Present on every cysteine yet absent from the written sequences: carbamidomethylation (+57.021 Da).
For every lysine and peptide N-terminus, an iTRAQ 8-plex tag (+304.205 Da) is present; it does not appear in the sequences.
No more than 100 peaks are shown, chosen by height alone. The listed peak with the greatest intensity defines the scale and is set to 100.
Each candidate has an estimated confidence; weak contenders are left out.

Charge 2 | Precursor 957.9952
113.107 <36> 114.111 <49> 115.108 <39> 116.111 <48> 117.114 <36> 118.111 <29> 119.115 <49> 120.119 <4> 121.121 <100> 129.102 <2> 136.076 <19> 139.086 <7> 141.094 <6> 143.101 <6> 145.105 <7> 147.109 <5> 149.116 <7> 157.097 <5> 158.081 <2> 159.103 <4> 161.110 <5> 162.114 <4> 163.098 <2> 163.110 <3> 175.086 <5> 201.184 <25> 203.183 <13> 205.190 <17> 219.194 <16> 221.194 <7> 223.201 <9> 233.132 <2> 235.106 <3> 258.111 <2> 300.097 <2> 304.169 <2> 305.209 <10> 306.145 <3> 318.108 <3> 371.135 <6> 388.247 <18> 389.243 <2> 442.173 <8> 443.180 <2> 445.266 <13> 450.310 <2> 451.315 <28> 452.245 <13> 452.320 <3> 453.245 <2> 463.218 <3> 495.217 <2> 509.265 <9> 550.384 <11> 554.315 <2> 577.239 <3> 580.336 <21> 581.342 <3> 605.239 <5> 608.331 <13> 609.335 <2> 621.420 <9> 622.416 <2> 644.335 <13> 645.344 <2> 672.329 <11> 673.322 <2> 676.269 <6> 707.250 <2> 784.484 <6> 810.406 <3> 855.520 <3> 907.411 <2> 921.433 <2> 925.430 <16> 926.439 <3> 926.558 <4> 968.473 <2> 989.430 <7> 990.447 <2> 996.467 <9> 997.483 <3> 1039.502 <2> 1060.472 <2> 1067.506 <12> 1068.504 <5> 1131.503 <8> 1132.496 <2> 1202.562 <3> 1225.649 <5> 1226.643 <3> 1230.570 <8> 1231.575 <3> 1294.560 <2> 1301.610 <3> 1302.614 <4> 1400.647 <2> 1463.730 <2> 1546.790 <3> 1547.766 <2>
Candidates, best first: {"M[Oxidation]GYW[Oxidation]DAAYAVK": "leaning"}
Precursor neutral mass: 1913.976 Da
Ion assignments:
121.121 reporter
119.115 reporter
114.111 reporter
116.111 reporter
115.108 reporter
113.107 reporter
117.114 reporter
118.111 reporter
451.315 y1
136.076 Y immonium
925.430 b5-CH4SO
452.245 b1
445.266 b2-CH4SO
608.331 b3-CH4SO
644.335 a3
1067.506 b7-CH4SO
672.329 b3
550.384 y2
305.209 intact tag
621.420 y3
509.265 b2
996.467 b6-CH4SO
1131.503 b7
1230.570 b8-CH4SO
989.430 b5
784.484 y4
1068.504 b7-CH4SO M+1
1225.649 y8-H2O
120.119 reporter
926.558 y6
1302.614 b9-CH4SO M+1
452.320 y1 M+1
1301.610 b9-CH4SO
810.406 b4-CH4SO
926.439 b5-CH4SO M+1
306.145 int AAY
1231.575 b8-CH4SO M+1
1226.643 y8-H2O M+1
855.520 y5
609.335 b3-CH4SO M+1
1060.472 b6
645.344 a3 M+1
1294.560 b8
1463.730 y10
453.245 b1 M+1

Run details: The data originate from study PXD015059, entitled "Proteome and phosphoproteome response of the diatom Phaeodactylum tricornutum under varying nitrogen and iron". Sample origin: Phaeodactylum tricornutum. Sample details: material: cells. The digesting enzyme was trypsin. The instrument used was LTQ Orbitrap Velos.